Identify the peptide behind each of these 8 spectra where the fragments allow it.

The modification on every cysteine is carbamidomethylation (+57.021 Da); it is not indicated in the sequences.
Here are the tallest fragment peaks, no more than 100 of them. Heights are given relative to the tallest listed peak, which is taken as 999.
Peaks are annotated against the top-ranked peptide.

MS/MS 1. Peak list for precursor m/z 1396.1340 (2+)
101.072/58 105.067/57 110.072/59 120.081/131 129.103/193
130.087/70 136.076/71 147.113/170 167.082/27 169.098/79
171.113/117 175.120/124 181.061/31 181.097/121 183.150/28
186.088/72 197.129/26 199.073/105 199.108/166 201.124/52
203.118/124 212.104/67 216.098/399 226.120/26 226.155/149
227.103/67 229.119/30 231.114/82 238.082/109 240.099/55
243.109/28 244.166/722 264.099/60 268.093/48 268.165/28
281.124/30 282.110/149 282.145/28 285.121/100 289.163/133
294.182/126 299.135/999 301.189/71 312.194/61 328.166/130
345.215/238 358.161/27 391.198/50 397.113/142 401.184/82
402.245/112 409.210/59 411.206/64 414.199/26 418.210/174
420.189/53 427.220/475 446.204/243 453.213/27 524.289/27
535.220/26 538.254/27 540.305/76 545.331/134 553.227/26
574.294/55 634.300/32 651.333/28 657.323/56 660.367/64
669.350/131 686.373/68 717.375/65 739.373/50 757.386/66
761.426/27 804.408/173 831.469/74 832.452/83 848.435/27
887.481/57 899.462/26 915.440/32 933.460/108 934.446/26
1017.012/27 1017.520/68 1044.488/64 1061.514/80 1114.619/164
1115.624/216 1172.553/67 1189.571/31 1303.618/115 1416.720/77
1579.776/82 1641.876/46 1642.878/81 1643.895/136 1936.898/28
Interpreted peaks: 147.113 [y1]; 244.166 [y2]; 345.215 [y3]; 545.331 [y5]; 660.367 [y6]; 717.375 [y7]; 804.408 [y8]; 933.460 [y9]; 1061.514 [y10]; 1189.571 [y11]; 1303.618 [y12]; 1416.720 [y13]; 1579.776 [y14]; 1936.898 [y17]; 216.098 [b2]; 397.113 [b3]; 129.103 [y1-H2O]; 130.087 [y1-NH3]; 226.155 [y2-H2O]; 915.440 [y9-H2O]; 1044.488 [y10-NH3]; 1172.553 [y11-NH3]; 199.073 [b2-NH3]; 299.135 [b3-H3PO4]; 446.204 [b4-H3PO4]; 757.386 [b7-H3PO4]; 171.113 [int(PT-CO)]; 181.097 [int(PT-H2O)]; 199.108 [int(PT)]; 201.124 [int(SL)]; 229.119 [int(LD)]; 243.109 [int(NQ)]; 294.182 [int(PTL-H2O)]; 312.194 [int(PTL)]; 358.161 [int(DLE)]; 391.198 [int(YLN)]; 427.220 [int(PTLD)]; 540.305 [int(PTLDL)]; 669.350 [int(PTLDLE)]; 101.072 [imm Q]; 120.081 [imm F]; 136.076 [imm Y]
Top candidate: SQT(+79.97)FPTLDLEYLNQQESGDSLTPK
Est. probability: 95%

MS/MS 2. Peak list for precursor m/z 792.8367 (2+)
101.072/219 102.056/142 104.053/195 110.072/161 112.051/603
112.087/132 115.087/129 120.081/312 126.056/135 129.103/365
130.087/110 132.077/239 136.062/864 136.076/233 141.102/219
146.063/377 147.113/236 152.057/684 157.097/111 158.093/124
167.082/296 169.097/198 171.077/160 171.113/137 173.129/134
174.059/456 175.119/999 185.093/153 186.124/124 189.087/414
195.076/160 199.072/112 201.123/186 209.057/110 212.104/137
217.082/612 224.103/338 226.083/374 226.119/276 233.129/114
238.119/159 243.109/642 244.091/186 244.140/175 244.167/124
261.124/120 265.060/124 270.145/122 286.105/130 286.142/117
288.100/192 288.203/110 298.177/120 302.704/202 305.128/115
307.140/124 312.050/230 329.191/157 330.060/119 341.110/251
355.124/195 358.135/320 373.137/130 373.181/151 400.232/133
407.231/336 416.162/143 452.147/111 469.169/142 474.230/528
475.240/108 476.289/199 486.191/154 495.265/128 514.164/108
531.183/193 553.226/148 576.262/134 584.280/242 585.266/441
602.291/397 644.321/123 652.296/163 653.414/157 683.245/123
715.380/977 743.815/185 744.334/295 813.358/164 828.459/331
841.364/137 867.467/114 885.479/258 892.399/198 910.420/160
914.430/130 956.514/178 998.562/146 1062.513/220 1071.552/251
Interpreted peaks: 175.119 [y1]; 288.203 [y2]; 914.430 [y8]; 217.082 [b2]; 158.093 [y1-NH3]; 199.072 [b2-H2O]; 286.105 [b3-H3PO4]; 373.137 [b4-H3PO4]; 189.087 [a2]; 102.056 [imm E]; 112.087 [imm R-NH3]
Top candidate: SES(+79.97)SLST(+79.97)GSLSTIR
Est. probability: 15%
Alternatives: SESS(+79.97)LST(+79.97)GSLSTIR, probability 15%; SESS(+79.97)LSTGS(+79.97)LSTIR, probability 10%; SES(+79.97)SLSTGS(+79.97)LSTIR, probability 10%
These differ only in where the modification sits.

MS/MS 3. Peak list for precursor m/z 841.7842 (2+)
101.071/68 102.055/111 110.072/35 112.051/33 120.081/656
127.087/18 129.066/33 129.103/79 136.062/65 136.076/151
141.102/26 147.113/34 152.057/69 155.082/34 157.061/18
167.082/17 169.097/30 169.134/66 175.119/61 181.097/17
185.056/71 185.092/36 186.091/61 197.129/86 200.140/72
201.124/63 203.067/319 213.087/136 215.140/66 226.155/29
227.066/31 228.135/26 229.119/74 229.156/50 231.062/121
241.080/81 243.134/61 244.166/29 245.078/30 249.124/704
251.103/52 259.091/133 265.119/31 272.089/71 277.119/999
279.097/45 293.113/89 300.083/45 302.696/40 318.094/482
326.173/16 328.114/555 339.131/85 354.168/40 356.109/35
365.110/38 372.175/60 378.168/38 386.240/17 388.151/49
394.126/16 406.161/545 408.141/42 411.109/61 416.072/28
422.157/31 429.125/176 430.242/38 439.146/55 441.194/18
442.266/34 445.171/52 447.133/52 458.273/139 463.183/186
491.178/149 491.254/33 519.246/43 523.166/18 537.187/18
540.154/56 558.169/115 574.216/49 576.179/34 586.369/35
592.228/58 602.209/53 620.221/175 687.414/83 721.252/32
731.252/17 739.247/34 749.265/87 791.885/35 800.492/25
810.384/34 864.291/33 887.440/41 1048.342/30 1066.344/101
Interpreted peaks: 416.072 [y3]; 277.119 [b2]; 406.161 [b3]; 519.246 [b4]; 203.067 [y2-H3PO4]; 318.094 [y3-H3PO4]; 447.133 [y4-H3PO4]; 576.179 [y5-H3PO4]; 739.247 [y6-H3PO4]; 1066.344 [y9-H3PO4]; 388.151 [b3-H2O]; 249.124 [a2]; 378.168 [a3]; 185.092 [int(PD-CO)]; 213.087 [int(PD)]; 215.140 [int(EL-CO)]; 227.066 [int(ED-H2O)]; 231.062 [int(DD)]; 241.080 [int(EE-H2O)]; 243.134 [int(EL)]; 245.078 [int(ED)]; 251.103 [int(DY-CO)]; 259.091 [int(EE)]; 265.119 [int(YE-CO)]; 279.097 [int(DY)]; 293.113 [int(YE)]; 326.173 [int(LPD)]; 328.114 [int(PDD)]; 354.168 [int(EEL-H2O)]; 372.175 [int(EEL)]; 394.126 [int(DDY)]; 408.141 [int(DYE)]; 422.157 [int(YEE)]; 491.178 [int(PDDY)]; 523.166 [int(DDYE)]; 620.221 [int(PDDYE)]; 749.265 [int(PDDYEE)]; 102.055 [imm E]; 120.081 [imm F]; 136.076 [imm Y]
Top candidate: FEELPDDYEEDS(+79.97)D
Est. probability: 99%

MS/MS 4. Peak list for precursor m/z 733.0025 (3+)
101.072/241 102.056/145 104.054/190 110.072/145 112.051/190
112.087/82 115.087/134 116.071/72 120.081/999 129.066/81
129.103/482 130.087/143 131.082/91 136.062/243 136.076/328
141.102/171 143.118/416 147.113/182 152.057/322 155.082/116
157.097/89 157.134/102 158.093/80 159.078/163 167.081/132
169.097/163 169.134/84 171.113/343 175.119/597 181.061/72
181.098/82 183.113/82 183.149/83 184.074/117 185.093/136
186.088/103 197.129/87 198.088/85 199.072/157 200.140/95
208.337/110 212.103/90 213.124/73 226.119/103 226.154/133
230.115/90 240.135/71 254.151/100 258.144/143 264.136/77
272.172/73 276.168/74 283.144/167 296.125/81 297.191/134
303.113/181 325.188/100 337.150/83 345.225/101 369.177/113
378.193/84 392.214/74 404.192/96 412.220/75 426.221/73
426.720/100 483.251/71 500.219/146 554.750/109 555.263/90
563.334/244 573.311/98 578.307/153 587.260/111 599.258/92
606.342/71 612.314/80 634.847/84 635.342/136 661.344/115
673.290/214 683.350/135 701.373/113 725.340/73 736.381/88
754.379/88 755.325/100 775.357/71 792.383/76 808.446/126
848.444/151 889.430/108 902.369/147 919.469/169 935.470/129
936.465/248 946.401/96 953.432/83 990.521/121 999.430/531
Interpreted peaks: 147.113 [y1]; 606.342 [y6]; 808.446 [y8]; 186.088 [b2]; 129.103 [y1-H2O]; 130.087 [y1-NH3]; 919.469 [y9-NH3]; 792.383 [b7-H3PO4]; 101.072 [a1]; 158.093 [a2]; 102.056 [imm E]; 112.087 [imm R-NH3]; 120.081 [imm F]
Top candidate: QGSRFS(+79.97)FANEGQTTTATSVK
Est. probability: 45%
Alternatives: QGS(+79.97)RFSFANEGQTTTATSVK, probability 30%; SAVVDENGS(+79.97)PGLAAFQNNGLR with an M+1 precursor, probability 10%

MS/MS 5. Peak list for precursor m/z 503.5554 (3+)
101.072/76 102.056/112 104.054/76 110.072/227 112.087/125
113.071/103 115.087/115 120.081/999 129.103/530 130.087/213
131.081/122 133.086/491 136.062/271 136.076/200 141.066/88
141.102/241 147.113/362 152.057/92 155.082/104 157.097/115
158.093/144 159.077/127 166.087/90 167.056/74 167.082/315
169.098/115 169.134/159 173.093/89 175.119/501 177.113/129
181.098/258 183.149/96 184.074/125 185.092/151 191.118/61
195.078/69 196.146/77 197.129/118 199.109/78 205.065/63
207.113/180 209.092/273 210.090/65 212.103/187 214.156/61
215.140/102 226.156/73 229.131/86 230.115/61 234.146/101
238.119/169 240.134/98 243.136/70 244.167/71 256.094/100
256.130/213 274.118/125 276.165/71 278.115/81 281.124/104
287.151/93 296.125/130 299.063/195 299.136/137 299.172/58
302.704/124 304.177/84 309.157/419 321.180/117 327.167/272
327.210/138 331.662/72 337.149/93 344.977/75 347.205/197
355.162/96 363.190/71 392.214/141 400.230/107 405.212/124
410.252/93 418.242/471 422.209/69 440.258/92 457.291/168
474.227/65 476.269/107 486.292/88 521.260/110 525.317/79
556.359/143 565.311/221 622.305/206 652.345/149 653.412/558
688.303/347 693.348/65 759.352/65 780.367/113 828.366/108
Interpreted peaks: 175.119 [y1]; 347.205 [y3]; 418.242 [y4]; 565.311 [y5]; 652.345 [y6]; 304.177 [b2]; 158.093 [y1-NH3]; 229.131 [y2-NH3]; 400.230 [y4-H2O]; 287.151 [b2-NH3]; 688.303 [b6-H3PO4]; 759.352 [b7-H3PO4]; 102.056 [imm E]; 112.087 [imm R-NH3]; 120.081 [imm F]
Top candidate: FRAES(+79.97)DASFATAR
Est. probability: 99%

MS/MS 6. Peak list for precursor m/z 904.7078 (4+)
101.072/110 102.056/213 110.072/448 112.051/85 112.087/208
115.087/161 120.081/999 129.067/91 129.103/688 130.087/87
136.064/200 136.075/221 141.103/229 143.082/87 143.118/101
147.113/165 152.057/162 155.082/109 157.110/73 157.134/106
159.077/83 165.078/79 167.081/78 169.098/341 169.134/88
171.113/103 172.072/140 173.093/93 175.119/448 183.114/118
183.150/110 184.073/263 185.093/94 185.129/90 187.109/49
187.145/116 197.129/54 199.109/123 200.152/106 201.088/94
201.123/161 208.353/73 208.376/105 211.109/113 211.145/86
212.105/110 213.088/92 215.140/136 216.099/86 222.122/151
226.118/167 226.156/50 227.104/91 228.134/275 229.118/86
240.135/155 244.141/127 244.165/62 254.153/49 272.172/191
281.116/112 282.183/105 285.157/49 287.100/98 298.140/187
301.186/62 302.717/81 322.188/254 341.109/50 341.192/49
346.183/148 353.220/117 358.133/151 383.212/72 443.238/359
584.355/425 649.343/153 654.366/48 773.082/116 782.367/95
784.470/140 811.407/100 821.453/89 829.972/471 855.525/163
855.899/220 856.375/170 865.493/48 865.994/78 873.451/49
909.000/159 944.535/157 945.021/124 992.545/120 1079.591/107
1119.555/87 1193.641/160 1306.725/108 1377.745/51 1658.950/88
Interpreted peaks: 147.113 [y1]; 244.165 [y2]; 584.355 [y5]; 784.470 [y7]; 1079.591 [y10]; 1193.641 [y11]; 1306.725 [y12]; 1377.745 [y13]; 1658.950 [y16]; 829.972 [y16^2+]; 865.493 [y17^2+]; 909.000 [y18^2+]; 944.535 [y19^2+]; 228.134 [b2]; 285.157 [b3]; 811.407 [b8]; 129.103 [y1-H2O]; 130.087 [y1-NH3]; 226.156 [y2-H2O]; 821.453 [y16-NH3^2+]; 211.109 [b2-NH3]; 1119.555 [b11-H3PO4]; 855.899 [b16-H2O^2+]; 856.375 [b16-NH3^2+]; 240.135 [int(APA)]; 282.183 [int(PAL)]; 287.100 [int(NGD)]; 298.140 [int(PAE)]; 341.192 [int(PSR)]; 353.220 [int(APAL)]; 101.072 [imm Q]; 102.056 [imm E]; 110.072 [imm H]; 112.087 [imm R-NH3]; 865.994 [y17^2+ iso1]
Top candidate: INGDAPSRPQT(+79.97)PAETLASAPALALNSHASLPSRPK
Est. probability: 80%
Alternatives: INGDAPS(+79.97)RPQTPAETLASAPALALNSHASLPSRPK, probability 5%
These differ only in where the modification sits.

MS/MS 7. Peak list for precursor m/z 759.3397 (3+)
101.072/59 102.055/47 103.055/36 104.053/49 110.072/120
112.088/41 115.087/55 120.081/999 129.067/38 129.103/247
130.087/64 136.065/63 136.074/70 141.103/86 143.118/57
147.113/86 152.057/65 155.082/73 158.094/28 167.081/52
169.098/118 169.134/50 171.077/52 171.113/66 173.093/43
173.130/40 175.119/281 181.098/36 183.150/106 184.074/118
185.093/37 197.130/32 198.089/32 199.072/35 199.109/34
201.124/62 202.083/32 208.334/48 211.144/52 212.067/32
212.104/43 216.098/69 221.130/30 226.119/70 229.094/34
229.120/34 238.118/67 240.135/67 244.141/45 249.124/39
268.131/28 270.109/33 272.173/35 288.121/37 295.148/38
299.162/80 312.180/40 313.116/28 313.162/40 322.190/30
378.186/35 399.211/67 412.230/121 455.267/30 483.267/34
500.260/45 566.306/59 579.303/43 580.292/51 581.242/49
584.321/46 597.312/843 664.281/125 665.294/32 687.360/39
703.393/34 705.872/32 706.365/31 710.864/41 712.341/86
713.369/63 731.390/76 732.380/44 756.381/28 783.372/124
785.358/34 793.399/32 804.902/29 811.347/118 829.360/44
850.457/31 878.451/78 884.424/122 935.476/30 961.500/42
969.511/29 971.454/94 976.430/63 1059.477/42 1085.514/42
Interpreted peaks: 175.119 [y1]; 312.180 [y2]; 399.211 [y3]; 500.260 [y4]; 597.312 [y5]; 299.162 [y5^2+]; 712.341 [y6]; 783.372 [y7]; 884.424 [y8]; 971.454 [y9]; 1085.514 [y10]; 244.141 [b2]; 581.242 [b5]; 829.360 [b7]; 976.430 [b8]; 158.094 [y1-NH3]; 295.148 [y2-NH3]; 579.303 [y5-H2O]; 580.292 [y5-NH3]; 313.162 [b3-H3PO4]; 412.230 [b4-H3PO4]; 483.267 [b5-H3PO4]; 584.321 [b6-H3PO4]; 664.281 [b6-H2O]; 731.390 [b7-H3PO4]; 811.347 [b7-H2O]; 878.451 [b8-H3PO4]; 1059.477 [b9-H2O]; 143.118 [int(VA-CO)]; 155.082 [int(AT-H2O)]; 171.113 [int(VA)]; 173.093 [int(AT)]; 181.098 [int(PT-H2O)]; 184.074 [int(NS-H2O)]; 198.089 [int(TN-H2O)]; 199.109 [int(PT)]; 202.083 [int(NS)]; 216.098 [int(TN)]; 221.130 [int(TF-CO)]; 229.094 [int(NN)]; 249.124 [int(TF)]; 270.109 [int(TAD-H2O)]; 288.121 [int(TAD)]; 110.072 [imm H]; 112.088 [imm R-NH3]; 120.081 [imm F]
Top candidate: RSS(+79.97)VATFFTNNSTADPTSHR
Est. probability: 85%
Alternatives: RS(+79.97)SVATFFTNNSTADPTSHR, probability 10%
These differ only in where the modification sits.

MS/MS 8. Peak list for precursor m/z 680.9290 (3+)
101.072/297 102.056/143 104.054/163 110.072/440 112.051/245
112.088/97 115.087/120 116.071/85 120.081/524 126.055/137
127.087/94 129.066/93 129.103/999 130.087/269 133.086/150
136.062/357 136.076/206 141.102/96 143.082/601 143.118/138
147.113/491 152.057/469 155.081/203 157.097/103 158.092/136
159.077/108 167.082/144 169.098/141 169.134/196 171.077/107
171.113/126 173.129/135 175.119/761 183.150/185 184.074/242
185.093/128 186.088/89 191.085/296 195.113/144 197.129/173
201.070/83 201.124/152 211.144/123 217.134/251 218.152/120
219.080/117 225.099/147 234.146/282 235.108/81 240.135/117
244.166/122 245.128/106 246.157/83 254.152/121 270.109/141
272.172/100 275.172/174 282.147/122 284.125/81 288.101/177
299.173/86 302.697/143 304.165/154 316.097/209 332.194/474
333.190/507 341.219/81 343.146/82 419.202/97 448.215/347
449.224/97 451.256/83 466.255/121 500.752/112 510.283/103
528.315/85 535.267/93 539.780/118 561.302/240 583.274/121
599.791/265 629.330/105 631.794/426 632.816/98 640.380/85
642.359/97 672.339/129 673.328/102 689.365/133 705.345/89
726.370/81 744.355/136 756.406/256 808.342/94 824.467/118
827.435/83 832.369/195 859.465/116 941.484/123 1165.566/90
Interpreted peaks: 175.119 [y1]; 304.165 [y2]; 808.342 [y6]; 631.794 [y11^2+]; 219.080 [b2]; 158.092 [y1-NH3]; 629.330 [y5-CH4SO]; 744.355 [y6-CH4SO]; 599.791 [y11-CH4SO^2+]; 201.070 [b2-H2O]; 288.101 [b3-H3PO4]; 191.085 [a2]; 102.056 [imm E]; 104.054 [imm M]; 112.088 [imm R-NH3]; 120.081 [imm F]
Top candidate: SMS(+79.97)MDFPGDGKDLM(+15.99)EER
Est. probability: 75%
Alternatives: S(+79.97)MSMDFPGDGKDLM(+15.99)EER, probability 15%
These differ only in where the modification sits.

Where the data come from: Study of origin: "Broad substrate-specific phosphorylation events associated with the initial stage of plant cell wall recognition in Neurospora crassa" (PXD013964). Sample organism: Neurospora crassa. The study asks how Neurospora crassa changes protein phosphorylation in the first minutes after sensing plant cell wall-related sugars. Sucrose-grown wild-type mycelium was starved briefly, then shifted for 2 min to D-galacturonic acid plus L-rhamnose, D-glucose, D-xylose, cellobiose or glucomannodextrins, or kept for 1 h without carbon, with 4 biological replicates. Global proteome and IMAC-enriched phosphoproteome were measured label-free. Protease for the digest: trypsin. The instrument in this experiment was Q Exactive.